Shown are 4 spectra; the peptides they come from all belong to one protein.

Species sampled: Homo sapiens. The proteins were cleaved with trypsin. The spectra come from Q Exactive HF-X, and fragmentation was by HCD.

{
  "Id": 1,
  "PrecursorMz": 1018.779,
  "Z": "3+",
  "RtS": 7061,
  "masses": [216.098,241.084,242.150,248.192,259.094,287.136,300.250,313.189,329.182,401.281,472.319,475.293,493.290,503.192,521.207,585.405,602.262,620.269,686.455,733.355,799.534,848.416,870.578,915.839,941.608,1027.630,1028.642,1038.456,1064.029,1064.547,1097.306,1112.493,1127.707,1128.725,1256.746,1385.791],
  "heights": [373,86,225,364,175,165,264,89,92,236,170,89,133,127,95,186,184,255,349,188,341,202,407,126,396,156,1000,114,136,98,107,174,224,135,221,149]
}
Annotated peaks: 216.098 -> b2, 241.084 -> int. EE-18, 259.094 -> int. EE, 287.136 -> b3, 329.182 -> int. VSAA, 401.281 -> y3, 472.319 -> y4, 503.192 -> b5-18, 521.207 -> b5, 585.405 -> y5, 602.262 -> b6-18, 620.269 -> b6, 686.455 -> y6, 733.355 -> b7, 799.534 -> y7, 870.578 -> y8, 941.608 -> y9, 1028.642 -> y10, 1112.493 -> y20-98^2, 1127.707 -> y11, 1256.746 -> y12, 1385.791 -> y13
Matches:
- SQASM[Oxidation]VINS[Phospho]DT[Phospho]DDEEEVSAALTLAHLK[Label:2H(4)]	confident, 99%

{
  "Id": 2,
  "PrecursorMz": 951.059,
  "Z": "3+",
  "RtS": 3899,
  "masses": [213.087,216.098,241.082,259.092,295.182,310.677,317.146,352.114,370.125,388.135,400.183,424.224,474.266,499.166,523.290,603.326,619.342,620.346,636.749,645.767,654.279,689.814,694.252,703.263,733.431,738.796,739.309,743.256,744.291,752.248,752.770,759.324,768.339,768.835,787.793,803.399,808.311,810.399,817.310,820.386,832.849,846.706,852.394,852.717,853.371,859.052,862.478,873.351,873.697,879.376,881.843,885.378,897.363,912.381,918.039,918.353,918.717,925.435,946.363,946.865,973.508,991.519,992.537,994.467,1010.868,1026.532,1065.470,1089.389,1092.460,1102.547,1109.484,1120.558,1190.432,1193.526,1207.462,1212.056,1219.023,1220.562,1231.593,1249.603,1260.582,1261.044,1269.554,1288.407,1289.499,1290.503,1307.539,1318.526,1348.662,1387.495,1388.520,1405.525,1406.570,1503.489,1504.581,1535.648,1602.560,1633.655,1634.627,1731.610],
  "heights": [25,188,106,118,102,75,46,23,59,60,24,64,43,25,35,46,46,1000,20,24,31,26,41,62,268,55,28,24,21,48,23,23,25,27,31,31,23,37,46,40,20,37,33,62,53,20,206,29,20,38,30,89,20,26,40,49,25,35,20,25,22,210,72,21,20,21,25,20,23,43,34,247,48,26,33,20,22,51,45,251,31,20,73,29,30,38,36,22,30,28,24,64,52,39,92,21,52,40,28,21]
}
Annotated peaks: 216.098 -> b2, 241.082 -> int. EE-18, 259.092 -> int. EE, 295.182 -> y2, 310.677 -> y5^2, 317.146 -> b3, 370.125 -> int. EEE-18, 388.135 -> int. EEE, 400.183 -> b4-18, 424.224 -> y3, 523.290 -> y4, 603.326 -> y5-17, 620.346 -> y5, 703.263 -> b12-98^2, 733.431 -> y6, 743.256 -> b12-18^2, 752.248 -> b12^2, 810.399 -> b7, 817.310 -> b14-98^2, 862.478 -> y7, 881.843 -> b15-98^2, 925.435 -> b8, 946.363 -> b16-98^2, 946.865 -> b16-98^2 13C, 973.508 -> y8-18, 991.519 -> y8, 994.467 -> b9-98, 1010.868 -> b17-98^2, 1102.547 -> y9-18, 1109.484 -> b10-98, 1120.558 -> y9, 1190.432 -> b10-17, 1207.462 -> b10, 1219.023 -> y20-98^2, 1231.593 -> y10-18, 1249.603 -> y10, 1269.554 -> y21-98^2, 1290.503 -> b11-98, 1318.526 -> y21^2, 1348.662 -> y11, 1405.525 -> b12-98, 1503.489 -> b12, 1504.581 -> b13-98, 1602.560 -> b13, 1633.655 -> b14-98, 1731.610 -> b14
Matches:
- SQTTTER[Label:13C(6)]DS[Phospho]DT[Phospho]DVEEEELPVENR[Label:13C(6)]	probable, 95%

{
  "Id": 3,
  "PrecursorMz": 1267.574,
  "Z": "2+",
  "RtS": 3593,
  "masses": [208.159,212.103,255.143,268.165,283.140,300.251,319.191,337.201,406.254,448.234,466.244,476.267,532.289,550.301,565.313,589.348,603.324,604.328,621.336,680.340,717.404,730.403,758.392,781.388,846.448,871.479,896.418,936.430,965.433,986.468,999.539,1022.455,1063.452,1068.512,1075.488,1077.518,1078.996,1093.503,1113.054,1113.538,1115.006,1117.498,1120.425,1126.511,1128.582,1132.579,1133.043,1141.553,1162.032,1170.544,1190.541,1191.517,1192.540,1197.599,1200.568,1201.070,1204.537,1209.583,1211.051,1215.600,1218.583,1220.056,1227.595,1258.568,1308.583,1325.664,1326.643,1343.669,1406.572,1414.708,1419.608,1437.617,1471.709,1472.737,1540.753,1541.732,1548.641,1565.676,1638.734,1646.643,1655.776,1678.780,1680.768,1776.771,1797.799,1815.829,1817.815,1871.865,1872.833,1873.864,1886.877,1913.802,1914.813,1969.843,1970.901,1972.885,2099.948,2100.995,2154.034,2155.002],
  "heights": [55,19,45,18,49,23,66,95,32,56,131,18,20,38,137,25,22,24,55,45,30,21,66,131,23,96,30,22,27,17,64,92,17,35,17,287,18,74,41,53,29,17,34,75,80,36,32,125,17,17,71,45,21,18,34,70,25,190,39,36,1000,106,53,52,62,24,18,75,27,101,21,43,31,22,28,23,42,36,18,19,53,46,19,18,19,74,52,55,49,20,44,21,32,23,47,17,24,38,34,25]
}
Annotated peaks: 208.159 -> y2, 212.103 -> b3, 255.143 -> a4, 268.165 -> int. PGL, 283.140 -> b4, 319.191 -> y3-18, 337.201 -> y3, 448.234 -> y4-18, 466.244 -> y4, 532.289 -> b7-18, 550.301 -> b7, 565.313 -> y5, 589.348 -> int. PGLAHL, 603.324 -> b8-18, 621.336 -> b8, 680.340 -> y6, 730.403 -> a9, 758.392 -> b9, 781.388 -> y7, 871.479 -> b10, 896.418 -> y8, 936.430 -> b20-98^2, 965.433 -> y9-98, 999.539 -> b11, 1022.455 -> y10-98, 1077.518 -> y21-98^2, 1093.503 -> y11-98, 1115.006 -> b23-98^2, 1117.498 -> y21-18^2, 1120.425 -> y10, 1126.511 -> y21^2, 1128.582 -> b12, 1141.553 -> y23-98^2, 1162.032 -> y22^2, 1190.541 -> y23^2, 1197.599 -> b13-18, 1215.600 -> b13, 1218.583 -> parent-98^2, 1258.568 -> parent-18^2, 1308.583 -> y13-98, 1325.664 -> b14-18, 1326.643 -> b14-17, 1343.669 -> b14, 1406.572 -> y13, 1414.708 -> b15, 1437.617 -> y14-98, 1471.709 -> b16, 1540.753 -> b17-98, 1565.676 -> y15-98, 1638.734 -> b17, 1646.643 -> y15-17, 1655.776 -> b18-98, 1678.780 -> y16-98, 1776.771 -> y16, 1815.829 -> y17-98, 1871.865 -> b20-98, 1886.877 -> y18-98, 1913.802 -> y17, 1914.813 -> y17 13C, 1969.843 -> b20, 1970.901 -> b21-98, 2099.948 -> b22-98, 2154.034 -> y21-98
Matches:
- GPGAPGLAHLQESQAGS[Phospho]DTDVEEGK[Label:2H(4)]	confident, 99%

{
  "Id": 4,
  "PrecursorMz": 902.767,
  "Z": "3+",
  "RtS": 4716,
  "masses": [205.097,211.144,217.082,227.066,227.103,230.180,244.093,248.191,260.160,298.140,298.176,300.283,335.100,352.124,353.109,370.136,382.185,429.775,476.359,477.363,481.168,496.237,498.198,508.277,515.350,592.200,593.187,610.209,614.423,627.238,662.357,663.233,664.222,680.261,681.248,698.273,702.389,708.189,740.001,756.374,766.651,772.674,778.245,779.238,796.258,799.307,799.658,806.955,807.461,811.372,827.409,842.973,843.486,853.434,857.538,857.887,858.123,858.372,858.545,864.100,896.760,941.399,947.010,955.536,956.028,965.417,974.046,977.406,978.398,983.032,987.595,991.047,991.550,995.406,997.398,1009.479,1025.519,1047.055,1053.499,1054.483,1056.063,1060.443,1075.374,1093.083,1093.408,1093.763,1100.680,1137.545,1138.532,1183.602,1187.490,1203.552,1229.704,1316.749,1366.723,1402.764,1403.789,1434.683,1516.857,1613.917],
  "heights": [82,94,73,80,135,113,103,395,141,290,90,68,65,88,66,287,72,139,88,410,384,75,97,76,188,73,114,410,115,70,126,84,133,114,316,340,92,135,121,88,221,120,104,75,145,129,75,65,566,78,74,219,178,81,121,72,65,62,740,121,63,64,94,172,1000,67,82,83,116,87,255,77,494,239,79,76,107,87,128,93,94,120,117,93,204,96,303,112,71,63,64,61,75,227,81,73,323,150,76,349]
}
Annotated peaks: 211.144 -> int. PL, 217.082 -> int. SE, 227.066 -> b2-17, 227.103 -> int. PE, 230.180 -> y2-18, 244.093 -> b2, 248.191 -> y2, 298.140 -> int. EAP, 298.176 -> int. PLS, 370.136 -> b4-98, 382.185 -> int. PFH, 429.775 -> y7^2, 477.363 -> y4, 498.198 -> b5-98, 508.277 -> int. PEAPL, 614.423 -> y5, 627.238 -> b6-98, 698.273 -> b7-98, 702.389 -> y12^2, 708.189 -> b6-17, 778.245 -> b7-18, 779.238 -> b7-17, 796.258 -> b7, 807.461 -> y14^2, 842.973 -> y15^2, 858.545 -> y7, 896.760 -> parent-18^3, 947.010 -> y17-18^2, 956.028 -> y17^2, 983.032 -> y18-17^2, 987.595 -> y8, 991.550 -> y18^2, 995.406 -> b10-98, 1047.055 -> y19-18^2, 1056.063 -> y19^2, 1075.374 -> b10-18, 1100.680 -> y9, 1229.704 -> y10, 1316.749 -> y11, 1403.789 -> y12, 1516.857 -> y13, 1613.917 -> y14
Matches:
- QDGS[Phospho]QEAPEAPLSSELEPFHPK[Label:2H(4)]PK[Label:2H(4)]	confident, 99%

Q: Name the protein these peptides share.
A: Mediator of DNA damage checkpoint protein 1 (MDC1, Q14676).